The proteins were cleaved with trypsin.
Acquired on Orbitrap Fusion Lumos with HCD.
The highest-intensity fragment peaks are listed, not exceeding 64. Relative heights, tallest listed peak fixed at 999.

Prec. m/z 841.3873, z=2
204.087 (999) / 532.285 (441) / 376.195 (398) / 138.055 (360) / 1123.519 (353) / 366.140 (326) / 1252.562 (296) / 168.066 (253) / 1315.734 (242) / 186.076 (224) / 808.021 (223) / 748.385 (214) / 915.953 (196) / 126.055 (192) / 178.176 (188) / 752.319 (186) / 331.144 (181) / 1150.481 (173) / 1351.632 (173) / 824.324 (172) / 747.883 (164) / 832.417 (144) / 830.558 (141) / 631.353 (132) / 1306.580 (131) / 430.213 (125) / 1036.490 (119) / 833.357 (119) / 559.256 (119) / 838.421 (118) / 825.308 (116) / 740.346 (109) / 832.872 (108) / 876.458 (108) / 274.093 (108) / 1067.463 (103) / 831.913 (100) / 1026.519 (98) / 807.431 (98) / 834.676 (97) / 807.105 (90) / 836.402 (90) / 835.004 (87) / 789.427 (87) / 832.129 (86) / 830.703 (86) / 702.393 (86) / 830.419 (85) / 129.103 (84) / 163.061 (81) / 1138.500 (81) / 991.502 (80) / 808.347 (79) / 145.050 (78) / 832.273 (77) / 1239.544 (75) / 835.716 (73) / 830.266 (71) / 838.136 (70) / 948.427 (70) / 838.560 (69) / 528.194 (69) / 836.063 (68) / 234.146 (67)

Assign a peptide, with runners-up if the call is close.
AMQVESC(cam)SSAVGVSNR
How sure: very strong

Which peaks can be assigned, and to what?
331.14 [b3], 376.20 [y3], 430.21 [b4], 532.29 [y5], 559.26 [b5], 631.35 [y6], 702.39 [y7], 740.35 [y14^2+], 789.43 [y8], 832.87 [parent-17^2+], 876.46 [y9], 1036.49 [y10], 1123.52 [y11], 1150.48 [b11], 1252.56 [y12], 1306.58 [b13], 1351.63 [y13]

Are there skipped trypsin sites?
There are none.

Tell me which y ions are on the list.
y3, y5, y6, y7, y8, y9, y10, y11, y12, y13 and y14.